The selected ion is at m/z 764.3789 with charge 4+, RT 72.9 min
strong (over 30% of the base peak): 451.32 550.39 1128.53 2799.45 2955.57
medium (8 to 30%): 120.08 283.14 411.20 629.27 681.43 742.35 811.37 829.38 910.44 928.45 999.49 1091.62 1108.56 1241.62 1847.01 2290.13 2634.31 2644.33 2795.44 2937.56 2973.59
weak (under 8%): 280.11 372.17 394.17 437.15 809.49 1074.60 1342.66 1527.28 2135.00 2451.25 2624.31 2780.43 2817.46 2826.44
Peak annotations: y1 at 451.32, y2 at 550.39, y3 at 681.43, y4 at 809.49, y7 at 1091.62, b3 at 372.17, b5 at 629.27, b6 at 742.35, b7 at 829.38, b8 at 928.45, b9 at 999.49, b10 at 1128.53, b11 at 1241.62, b12 at 1342.66, y7-NH3 at 1074.60, b7-H2O at 811.37, b8-H2O at 910.44, PAN internal at 283.14, PANQ internal at 411.20, C[Carbamidomethyl]FE internal at 437.15, imm F at 120.08
Call: AYHEQLSVAEITNAC[Carbamidomethyl]FEPANQMVK[TMTpro]
How sure: 99%
Competing matches: n/a
Mods: carbamidomethylation on C15 and a TMTpro tag on K24 | Formula: C127[13C]7H209N33[15N]2O42S2 | Monoisotopic mass: 3053.4911 Da | Order not fixed by the main ion series: A1-H3, E4-Q5, N13-E17, P18-N20

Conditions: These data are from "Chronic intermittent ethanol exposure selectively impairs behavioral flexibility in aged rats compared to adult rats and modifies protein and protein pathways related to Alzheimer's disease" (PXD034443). Organism(s): Rattus norvegicus. Sample details: material: hippocampus; time: young adult (8 weeks old at start); tmt mix: ethanol gavage and water gavage rats; fraction: 18. The enzyme used for digestion was trypsin. These spectra were measured on Q Exactive HF.